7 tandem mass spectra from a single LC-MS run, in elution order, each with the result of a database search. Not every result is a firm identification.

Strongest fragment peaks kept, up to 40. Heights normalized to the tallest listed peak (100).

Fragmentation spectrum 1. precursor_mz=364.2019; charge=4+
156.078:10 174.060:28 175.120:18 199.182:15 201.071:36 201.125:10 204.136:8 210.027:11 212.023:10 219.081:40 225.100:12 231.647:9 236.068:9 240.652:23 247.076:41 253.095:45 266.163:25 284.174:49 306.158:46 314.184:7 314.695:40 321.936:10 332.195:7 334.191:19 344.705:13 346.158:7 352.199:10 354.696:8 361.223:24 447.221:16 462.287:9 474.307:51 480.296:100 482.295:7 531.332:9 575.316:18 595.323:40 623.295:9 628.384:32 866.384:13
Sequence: KHGAVTD(cam)IKDQGK - 0.15 / K(cam)HGAVTDIKDQGK - 0.15 / KH(cam)GAVTDIKDQGK - 0.05
The site of the modification is ambiguous.
Identified fragments (best match): b3-NH3 306.158, b2 266.163, y5 575.316, y4 447.221, y6^2 344.705, y2 204.136, y3 332.195, y3-H2O 314.184

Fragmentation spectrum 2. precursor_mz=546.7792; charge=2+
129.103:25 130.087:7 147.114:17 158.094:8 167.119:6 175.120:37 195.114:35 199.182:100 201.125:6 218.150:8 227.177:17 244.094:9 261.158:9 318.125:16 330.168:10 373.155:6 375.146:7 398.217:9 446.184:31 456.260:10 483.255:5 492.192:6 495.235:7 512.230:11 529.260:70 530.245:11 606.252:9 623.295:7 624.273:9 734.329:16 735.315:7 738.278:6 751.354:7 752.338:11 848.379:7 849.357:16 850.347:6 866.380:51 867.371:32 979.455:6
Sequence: LIDQQN(-nh3)HNK - 0.60 / LIDQQ(-nh3)NHNK - 0.10 / LIDQ(-nh3)QNHNK - 0.05
The site of the modification is ambiguous.
Identified fragments (best match): a2 199.182, y7 866.380, y1-H2O 129.103, b2 227.177, y1 147.114, y6-NH3 734.329, y7-NH3 849.357, y3 398.217, internal DQ 244.094, y2 261.158, y4 495.235, y5 623.295, y6 751.354, y1-NH3 130.087, y7-H2O 848.379

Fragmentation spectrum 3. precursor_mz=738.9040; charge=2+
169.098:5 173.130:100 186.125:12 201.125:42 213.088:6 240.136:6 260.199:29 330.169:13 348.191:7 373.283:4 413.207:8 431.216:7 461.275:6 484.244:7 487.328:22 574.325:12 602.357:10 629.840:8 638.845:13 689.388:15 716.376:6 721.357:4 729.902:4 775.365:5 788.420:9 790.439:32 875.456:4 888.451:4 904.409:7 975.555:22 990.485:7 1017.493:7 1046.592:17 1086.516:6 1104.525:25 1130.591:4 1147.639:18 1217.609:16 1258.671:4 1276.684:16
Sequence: SIETAK(cm)TSNNIIK - 0.70
Identified fragments: a2 173.130, b2 201.125, y2 260.199, b10 1104.525, y8 975.555, y4 487.328, y10 1147.639, y9 1046.592, b11 1217.609, y11 1276.684, b3 330.169, y11^2 638.845, y10^2 574.325, y11-H2O^2 629.840, b4-H2O 413.207, b4 431.216, b5-H2O 484.244, b9 990.485, b10-H2O 1086.516, y3 373.283, precursor-H2O^2 729.902, y11-H2O 1258.671

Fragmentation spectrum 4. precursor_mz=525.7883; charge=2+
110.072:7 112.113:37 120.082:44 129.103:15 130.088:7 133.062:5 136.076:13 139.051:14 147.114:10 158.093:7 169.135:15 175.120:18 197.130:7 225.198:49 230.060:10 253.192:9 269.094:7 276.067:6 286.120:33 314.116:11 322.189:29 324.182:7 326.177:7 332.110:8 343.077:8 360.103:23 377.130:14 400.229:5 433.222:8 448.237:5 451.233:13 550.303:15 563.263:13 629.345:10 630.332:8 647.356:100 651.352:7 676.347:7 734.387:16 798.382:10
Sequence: (+26)-LIM(ox)AGNYVK - 0.25
Identified fragments: a2 225.198, a1 112.113, y7-CH4SO 734.387, y1-H2O 129.103, Y immonium 136.076, y1 147.114, y7 798.382, b2 253.192, y6 651.352, y1-NH3 130.088, y6^2 326.177, b3 400.229

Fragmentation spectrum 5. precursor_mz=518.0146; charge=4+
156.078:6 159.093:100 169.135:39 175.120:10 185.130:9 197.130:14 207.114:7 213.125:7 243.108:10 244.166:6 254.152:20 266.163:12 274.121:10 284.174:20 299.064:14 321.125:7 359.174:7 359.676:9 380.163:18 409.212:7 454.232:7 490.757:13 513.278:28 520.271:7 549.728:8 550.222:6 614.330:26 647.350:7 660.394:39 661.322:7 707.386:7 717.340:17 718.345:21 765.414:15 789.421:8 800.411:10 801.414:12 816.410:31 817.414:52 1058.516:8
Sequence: (ac)-VAYHFGVPVGAEWTGTAHK - 0.35
Identified fragments: W immonium 159.093, b7 816.410, y5 513.278, y6 614.330, y2 284.174, internal GVP 254.152, b6 717.340, y2-H2O 266.163, y7 800.411, a2 185.130, internal PVGAE 454.232, b6^2 359.174, b2 213.125

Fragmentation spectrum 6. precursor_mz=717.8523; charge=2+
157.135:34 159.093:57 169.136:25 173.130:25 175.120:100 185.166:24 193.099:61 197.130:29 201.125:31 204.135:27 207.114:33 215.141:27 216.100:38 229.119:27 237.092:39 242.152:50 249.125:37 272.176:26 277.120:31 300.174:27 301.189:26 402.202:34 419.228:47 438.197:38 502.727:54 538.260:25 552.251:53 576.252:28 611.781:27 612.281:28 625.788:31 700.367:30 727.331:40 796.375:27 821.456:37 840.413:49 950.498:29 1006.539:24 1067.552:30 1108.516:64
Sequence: GYFGGILSSSDFGK - 0.75
Identified fragments: a2 193.099, y8 840.413, y7 727.331, y11 1067.552, y2 204.135

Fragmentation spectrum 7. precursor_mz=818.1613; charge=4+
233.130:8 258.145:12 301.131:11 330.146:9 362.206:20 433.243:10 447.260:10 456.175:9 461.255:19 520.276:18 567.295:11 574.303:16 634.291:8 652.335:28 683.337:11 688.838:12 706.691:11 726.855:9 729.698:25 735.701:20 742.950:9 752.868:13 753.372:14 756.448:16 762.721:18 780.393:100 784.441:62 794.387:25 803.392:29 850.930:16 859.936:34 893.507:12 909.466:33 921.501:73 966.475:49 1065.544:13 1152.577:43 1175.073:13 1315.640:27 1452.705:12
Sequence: (ac)-FRVEPLHPDQDQTLVHYSVWPYSASQK - 0.75
Identified fragments: y7 780.393, b7 921.501, b6 784.441, y8 966.475, y10 1152.577, b14^2 859.936, b15^2 909.466, b13^2 803.392, b16^3 652.335, y11 1315.640, b13-H2O^2 794.387, b18^3 735.701, y3 362.206, b7^2 461.255, y5 520.276, a6 756.448, b4 574.303, b14-H2O^2 850.930, b12^2 13C 753.372, y20^2 1175.073, b12^2 752.868, y9 1065.544, y2-NH3 258.145, b11^2 688.838, a7 893.507, y12 1452.705, y6 683.337, b17^3 706.691, internal HY 301.131, b9^2 567.295, y4 433.243, y12^2 726.855, internal PDQD 456.175, internal PYSASQ 634.291

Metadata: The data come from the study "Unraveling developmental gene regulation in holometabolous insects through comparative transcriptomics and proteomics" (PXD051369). Species: Bombyx mori. Developmental time course of the silkworm Bombyx mori covering egg, larval, pupal and adult stages, profiled by paired proteomics and 3' RNA-seq from the same whole-animal samples. Five pooled replicates per timepoint were measured by label-free single-shot proteomics to characterise stage-specific protein dynamics and compare them with transcripts and with Drosophila melanogaster. The sample: material: whole animal; time: egg, freshly laid (white); stage: egg. Cleavage enzyme: trypsin. Instrument = Orbitrap Exploris 480; fragmentation = HCD.